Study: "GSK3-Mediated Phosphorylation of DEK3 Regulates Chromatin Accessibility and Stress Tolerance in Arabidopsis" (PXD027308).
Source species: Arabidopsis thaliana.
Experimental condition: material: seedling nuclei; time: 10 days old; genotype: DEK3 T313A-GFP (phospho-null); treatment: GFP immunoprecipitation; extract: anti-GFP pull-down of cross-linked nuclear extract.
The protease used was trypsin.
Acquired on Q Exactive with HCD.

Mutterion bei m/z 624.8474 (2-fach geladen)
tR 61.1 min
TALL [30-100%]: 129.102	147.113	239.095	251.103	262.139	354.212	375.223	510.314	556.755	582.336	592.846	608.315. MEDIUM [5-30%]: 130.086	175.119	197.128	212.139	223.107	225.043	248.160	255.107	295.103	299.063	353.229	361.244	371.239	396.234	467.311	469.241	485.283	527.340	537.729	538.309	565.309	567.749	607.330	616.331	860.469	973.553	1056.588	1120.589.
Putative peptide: KM[+15.9949]IIQEELTK
Estimated probability: 99%
Other contenders: nothing close
Calculated monoisotopic mass: 1247.6795 Da
Share of listed intensity explained: 29%
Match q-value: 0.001
Observed mass: 1247.680 Da
Stretches of unproven order: I4-E7
Matched peaks: y1-18 129.10, y1-17 130.09, y1 147.11, b2-64 212.14, y2 248.16, y3 361.24, b4-17 485.28, prec-64^2 592.85, prec-17^2 616.33, y7 860.47, y8 973.55, y9-64 1056.59, y9 1120.59